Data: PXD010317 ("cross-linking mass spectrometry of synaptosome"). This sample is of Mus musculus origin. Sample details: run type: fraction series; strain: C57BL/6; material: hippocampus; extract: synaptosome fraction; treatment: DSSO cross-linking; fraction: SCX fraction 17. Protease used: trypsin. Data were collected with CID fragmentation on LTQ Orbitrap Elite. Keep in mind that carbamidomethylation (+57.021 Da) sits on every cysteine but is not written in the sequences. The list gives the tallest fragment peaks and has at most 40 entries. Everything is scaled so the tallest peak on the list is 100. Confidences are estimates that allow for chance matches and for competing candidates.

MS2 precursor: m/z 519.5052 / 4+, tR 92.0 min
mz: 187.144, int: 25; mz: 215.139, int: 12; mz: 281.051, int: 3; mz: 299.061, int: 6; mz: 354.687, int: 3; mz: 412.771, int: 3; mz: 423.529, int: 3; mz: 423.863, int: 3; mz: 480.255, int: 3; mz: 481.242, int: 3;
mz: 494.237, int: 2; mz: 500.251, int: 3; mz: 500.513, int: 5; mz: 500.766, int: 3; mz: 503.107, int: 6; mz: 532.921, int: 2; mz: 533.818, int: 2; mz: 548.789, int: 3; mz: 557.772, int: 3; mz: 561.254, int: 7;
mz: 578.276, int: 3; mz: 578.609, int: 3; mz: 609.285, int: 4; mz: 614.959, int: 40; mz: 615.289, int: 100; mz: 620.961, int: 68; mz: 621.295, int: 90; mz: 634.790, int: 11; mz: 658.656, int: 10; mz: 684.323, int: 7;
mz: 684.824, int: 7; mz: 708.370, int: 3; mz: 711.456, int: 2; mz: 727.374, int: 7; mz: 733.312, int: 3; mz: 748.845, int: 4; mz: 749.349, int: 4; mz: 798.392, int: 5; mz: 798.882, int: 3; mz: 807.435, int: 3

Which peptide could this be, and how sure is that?
TIQHVEVFCYASQDLHK
Assignment confidence: 0.99
Alternative assignments: nothing close

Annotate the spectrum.
727.374 (y6) | 481.242 (y8++) | 561.254 (y9++) | 634.790 (y10++) | 423.529 (y10+++) | 684.323 (y11++) | 748.845 (y12++) | 578.276 (y14+++) | 620.961 (y15+++) | 658.656 (y16+++) | 215.139 (b2) | 480.255 (b4) | 708.370 (b6) | 354.687 (b6++) | 807.435 (b7) | 557.772 (b9++) | 187.144 (a2) | 494.237 (internal QHVE) | 423.863 (y10+++ isotope) | 578.609 (y14+++ isotope) | 621.295 (y15+++ isotope) | 684.824 (y11++ isotope) | 749.349 (y12++ isotope)

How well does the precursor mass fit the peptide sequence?
Expected m/z 519.5058; deviation -1.2 ppm.

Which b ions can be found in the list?
b2, b4, b6, b7 and b9.

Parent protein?
Rab proteins geranylgeranyltransferase component A 1 (Chm, Q9QXG2), residues 94 to 110.